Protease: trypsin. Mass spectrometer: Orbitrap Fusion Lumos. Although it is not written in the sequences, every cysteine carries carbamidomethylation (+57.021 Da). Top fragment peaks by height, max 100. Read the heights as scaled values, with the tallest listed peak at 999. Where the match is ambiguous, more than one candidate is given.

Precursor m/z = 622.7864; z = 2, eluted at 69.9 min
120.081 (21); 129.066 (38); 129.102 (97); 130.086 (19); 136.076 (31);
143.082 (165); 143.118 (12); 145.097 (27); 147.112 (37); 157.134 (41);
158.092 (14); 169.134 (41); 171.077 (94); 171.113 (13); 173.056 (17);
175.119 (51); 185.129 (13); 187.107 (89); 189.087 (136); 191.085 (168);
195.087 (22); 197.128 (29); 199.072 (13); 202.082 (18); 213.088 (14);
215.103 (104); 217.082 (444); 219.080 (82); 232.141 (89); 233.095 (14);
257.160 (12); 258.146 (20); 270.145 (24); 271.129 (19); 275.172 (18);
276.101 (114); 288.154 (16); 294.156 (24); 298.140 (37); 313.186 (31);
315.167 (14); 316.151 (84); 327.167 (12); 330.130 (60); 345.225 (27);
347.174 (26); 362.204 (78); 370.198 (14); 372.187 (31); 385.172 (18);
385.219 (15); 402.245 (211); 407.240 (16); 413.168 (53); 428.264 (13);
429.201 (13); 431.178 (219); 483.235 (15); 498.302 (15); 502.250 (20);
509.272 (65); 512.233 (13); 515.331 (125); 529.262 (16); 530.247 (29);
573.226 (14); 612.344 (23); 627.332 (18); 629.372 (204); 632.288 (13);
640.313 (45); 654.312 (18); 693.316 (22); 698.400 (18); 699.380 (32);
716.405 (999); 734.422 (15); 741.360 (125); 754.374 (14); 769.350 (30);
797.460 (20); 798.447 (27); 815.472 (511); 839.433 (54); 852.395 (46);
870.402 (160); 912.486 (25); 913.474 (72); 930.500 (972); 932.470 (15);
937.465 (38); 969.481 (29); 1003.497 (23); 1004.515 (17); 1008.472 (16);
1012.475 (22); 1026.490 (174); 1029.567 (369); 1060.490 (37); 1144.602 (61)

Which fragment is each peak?
F immonium 120.081
y1-H2O 129.102
y1-NH3 130.086
y1 147.112
a2 191.085
b2 219.080
y2-H2O 257.160
y2-NH3 258.146
y2 275.172
b3 276.101
y3 362.204
y4 509.272
y5 640.313
y6 741.360
y7-H2O 852.395
y7 870.402
y9 1026.490

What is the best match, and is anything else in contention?
1. SMGVETMFSQK, high, 99%
Apparently also in the isolation window: TDVDVSNLGIGR [z=2] - y1 175.119, b2 217.082, y2 232.141, b3 316.151, y3 345.225, y4 402.245, b4 431.178, y5 515.331, b5 530.247, y6 629.372, y7 716.405, y8 815.472, y9 930.500, y10 1029.567, y11 1144.602